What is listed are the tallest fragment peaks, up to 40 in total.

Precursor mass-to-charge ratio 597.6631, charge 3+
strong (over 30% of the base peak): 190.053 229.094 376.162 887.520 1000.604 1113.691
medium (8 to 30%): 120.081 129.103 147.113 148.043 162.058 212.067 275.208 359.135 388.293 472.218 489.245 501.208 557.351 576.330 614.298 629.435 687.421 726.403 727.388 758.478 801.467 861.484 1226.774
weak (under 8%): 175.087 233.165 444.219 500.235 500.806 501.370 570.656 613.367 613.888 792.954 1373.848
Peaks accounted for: 147.113 (y1+ +K); 275.208 (y2+ +K); 388.293 (y3+ +I); 629.435 (y5+ +QL); 758.478 (y6+ +E); 887.520 (y7+ +E); 1000.604 (y8+ +L); 500.806 (y8++); 1113.691 (y9+ +L); 557.351 (y9++); 1226.774 (y10+ +I); 613.888 (y10++); 1373.848 (y11+ +F); 687.421 (y11++); 801.467 (y13++ +NN); 190.053 (b1+ +(ac)-M(ox)); 129.103 (y1-H2O+); 792.954 (y13-NH3++); 501.208 (b4-CH4SO+); 614.298 (b5-CH4SO+); 162.058 (a1+); 576.330 (precursor-CH4SO+++); 229.094 (internal NN); 376.162 (internal NNF); 489.245 (internal NNFI); 500.235 (internal LEEQ); 120.081 (F immonium)
What it could be:
- (ac)-M(ox)NNFILLEEQLIKK | confident
Elemental formula: C81H135N19O24S
Precursor mass error: +1.5 ppm
Backbone bonds with an ion: 11 of 13
Species: Homo sapiens
Residues whose order the peaks leave open: Q10-L11

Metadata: The analysed material came from Homo sapiens. Proteolysis was carried out with trypsin. The experiment used HCD for fragmentation.